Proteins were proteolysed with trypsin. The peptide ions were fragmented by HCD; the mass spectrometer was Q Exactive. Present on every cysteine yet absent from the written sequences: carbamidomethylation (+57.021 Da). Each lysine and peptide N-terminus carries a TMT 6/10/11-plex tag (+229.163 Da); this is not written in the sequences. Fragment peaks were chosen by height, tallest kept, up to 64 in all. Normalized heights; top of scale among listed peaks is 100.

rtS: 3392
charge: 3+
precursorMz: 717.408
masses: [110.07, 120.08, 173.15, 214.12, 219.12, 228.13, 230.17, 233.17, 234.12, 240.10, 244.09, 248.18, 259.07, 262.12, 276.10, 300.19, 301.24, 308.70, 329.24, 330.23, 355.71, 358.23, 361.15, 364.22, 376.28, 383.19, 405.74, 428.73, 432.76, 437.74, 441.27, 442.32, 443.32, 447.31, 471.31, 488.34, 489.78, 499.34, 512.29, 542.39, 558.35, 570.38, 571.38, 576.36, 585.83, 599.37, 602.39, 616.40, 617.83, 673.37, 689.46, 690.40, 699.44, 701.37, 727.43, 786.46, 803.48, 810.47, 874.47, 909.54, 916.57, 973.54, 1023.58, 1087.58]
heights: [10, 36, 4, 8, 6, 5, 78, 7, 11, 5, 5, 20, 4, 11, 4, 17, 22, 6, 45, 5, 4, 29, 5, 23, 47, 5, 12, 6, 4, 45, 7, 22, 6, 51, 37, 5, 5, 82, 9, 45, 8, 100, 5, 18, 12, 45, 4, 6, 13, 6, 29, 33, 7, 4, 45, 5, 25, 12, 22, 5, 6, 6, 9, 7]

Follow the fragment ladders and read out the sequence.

The neutral mass calculated from the precursor m/z 717.408 and charge 3+ is 2149.202 Da.

y ladder, starting at 19.018 for water plus a proton, read from the C-terminus:
y1 376.28: +357.26 = K(+229.16)
y2 447.31: +71.03 = A
y3 576.36: +129.05 = E
y4 690.40: +114.04 = N
y5 803.48: +113.08 = L/I
y6 916.57: +113.09 = L/I
MH+ - last y ion: 1233.64 = an unread stretch

From the N-terminus, the b series, with one proton (1.007) as its origin:
b1 358.23: +357.22 = Q with the terminal +229.16
b2 471.31: +113.08 = L/I
b3 599.37: +128.06 = Q
b4 727.43: +128.06 = Q
b5 874.47: +147.04 = M(+15.99)
b6 973.54: +99.07 = V
b7 1087.58: +114.04 = N

Given the precursor mass, the b ion at 1087.58 and the y ion at 916.57 break bonds that are 147.07 apart: F

The peptide that matches is QIQQM[+15.9949]VNFILNEAK, with a calculated mass of 2149.197 Da. Caveat: nothing in these steps tells L from I.

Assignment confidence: 0.99
Fragment matches:
376.28: y1+
447.31: y2+
576.36: y3+
690.40: y4+
803.48: y5+
916.57: y6+
358.23: b1+
471.31: b2+
599.37: b3+
727.43: b4+
874.47: b5+
973.54: b6+
1087.58: b7+
558.35: y3-H2O+
673.37: y4-NH3+
786.46: y5-NH3+
810.47: b5-CH4SO+
909.54: b6-CH4SO+
1023.58: b7-CH4SO+
330.23: a1+
443.32: a2+
571.38: a3+
699.44: a4+
361.15: M[+15.9949]VN internal
120.08: immonium F
230.17: cleaved tag